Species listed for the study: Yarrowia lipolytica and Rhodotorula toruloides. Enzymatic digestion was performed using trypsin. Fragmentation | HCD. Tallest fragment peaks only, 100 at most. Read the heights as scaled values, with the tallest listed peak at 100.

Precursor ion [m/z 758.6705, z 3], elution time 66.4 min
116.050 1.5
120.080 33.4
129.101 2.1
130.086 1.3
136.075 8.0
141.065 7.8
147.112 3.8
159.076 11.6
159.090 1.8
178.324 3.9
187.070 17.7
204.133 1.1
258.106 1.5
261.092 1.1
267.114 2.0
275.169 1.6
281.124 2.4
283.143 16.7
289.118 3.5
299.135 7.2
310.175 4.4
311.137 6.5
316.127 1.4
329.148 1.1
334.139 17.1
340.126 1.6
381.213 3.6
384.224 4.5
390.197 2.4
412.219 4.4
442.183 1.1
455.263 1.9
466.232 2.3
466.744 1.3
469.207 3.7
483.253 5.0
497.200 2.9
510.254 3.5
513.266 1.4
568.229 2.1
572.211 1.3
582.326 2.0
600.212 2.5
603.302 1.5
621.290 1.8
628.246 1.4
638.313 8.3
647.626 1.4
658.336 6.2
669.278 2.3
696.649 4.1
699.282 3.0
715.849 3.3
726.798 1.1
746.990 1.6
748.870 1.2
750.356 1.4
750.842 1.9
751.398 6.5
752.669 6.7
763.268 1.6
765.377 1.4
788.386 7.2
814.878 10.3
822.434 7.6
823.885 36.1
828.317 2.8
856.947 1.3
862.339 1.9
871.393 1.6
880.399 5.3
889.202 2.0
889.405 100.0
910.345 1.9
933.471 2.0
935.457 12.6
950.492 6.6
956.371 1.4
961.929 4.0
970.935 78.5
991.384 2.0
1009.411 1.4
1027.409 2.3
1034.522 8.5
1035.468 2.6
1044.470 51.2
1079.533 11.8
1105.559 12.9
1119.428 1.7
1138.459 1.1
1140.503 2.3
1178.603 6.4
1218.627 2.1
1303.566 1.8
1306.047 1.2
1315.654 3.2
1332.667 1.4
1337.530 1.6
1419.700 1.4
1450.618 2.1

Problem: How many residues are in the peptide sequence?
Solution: The peptide has 19 residues.

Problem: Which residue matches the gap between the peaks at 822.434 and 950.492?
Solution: The peaks are 128.058 apart, matching glutamine (Q) with residue mass 128.059.

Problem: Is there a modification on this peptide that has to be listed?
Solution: No modifications to list.

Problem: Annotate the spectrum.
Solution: y1 +K = 147.112; y2 +Y = 310.175; y3 +A = 381.213; y4 +E = 510.254; y5 +Q = 638.313; y6 +I = 751.398; y7 +A = 822.434; y8 +Q = 950.492; y9 +E = 1079.533; y10 +V = 1178.603; y11 +H = 1315.654; y11^2 = 658.336; y12^2 +D = 715.849; y14^2 +ES = 823.885; y15^2 +M = 889.405; y16^2 +Y = 970.935; y16^3 = 647.626; y17^2 +F = 1044.470; y17^3 = 696.649; b2 +GE = 187.070; b3 +F = 334.139; b4 +Y = 497.200; b5 +M = 628.246; y1-18 = 129.101; y1-17 = 130.086; y5-17 = 621.290; y8-17 = 933.471; y8-18^2 = 466.744; y13-18^2 = 750.356; y14-18^2 = 814.878; y15-18^2 = 880.399; y16-18^2 = 961.929; y17-18^2 = 1035.468; b3-18 = 316.127; a2 = 159.076; a4 = 469.207; prec-18^3 = 752.669; EQ internal = 258.106; ME internal = 261.092; FY-28 internal = 283.143; FY internal = 311.137; SDH internal = 340.126; immonium F = 120.080; immonium Y = 136.075

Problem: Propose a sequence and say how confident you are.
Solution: GEFYMESDHVEQAIQEAYK, confident, 99%